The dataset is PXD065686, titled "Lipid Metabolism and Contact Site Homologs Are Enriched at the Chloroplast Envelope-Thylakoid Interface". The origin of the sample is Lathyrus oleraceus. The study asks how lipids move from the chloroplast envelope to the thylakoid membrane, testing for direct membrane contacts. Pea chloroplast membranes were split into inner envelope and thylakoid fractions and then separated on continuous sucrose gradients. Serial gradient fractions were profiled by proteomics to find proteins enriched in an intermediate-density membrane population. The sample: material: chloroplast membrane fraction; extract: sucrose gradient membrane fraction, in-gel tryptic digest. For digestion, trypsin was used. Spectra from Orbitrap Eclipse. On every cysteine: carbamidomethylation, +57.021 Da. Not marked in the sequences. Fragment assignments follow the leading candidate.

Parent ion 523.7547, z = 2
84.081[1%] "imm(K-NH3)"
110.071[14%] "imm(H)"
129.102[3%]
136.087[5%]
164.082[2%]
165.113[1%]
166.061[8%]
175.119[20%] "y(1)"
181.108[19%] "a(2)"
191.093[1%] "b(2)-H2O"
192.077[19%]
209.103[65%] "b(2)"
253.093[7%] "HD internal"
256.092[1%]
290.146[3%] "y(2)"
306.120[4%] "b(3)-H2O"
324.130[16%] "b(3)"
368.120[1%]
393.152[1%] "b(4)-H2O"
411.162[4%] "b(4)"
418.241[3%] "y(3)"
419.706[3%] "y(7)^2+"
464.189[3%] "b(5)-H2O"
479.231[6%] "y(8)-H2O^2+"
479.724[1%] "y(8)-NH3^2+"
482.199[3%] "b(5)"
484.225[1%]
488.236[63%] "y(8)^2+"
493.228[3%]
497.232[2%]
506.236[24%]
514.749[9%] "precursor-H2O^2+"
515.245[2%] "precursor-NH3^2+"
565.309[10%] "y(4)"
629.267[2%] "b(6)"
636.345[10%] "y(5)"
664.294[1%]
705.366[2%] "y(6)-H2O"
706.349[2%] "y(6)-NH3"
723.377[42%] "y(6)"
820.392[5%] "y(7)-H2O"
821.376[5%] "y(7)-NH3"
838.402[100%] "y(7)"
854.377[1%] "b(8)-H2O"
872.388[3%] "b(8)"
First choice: AHDSAFKDR
Est. probability: 0.99
PTMs: none; Elemental formula: C44H67N15O15; Theoretical neutral mass: 1045.4941 Da; Mass error: +0.7 ppm; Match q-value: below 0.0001; From protein: PsbP C-terminal domain-containing protein (KIW84_066365, A0A9D4WJD8); Position in protein: 109-117; Measured neutral mass: 1045.495 Da; Stretches of unproven order: none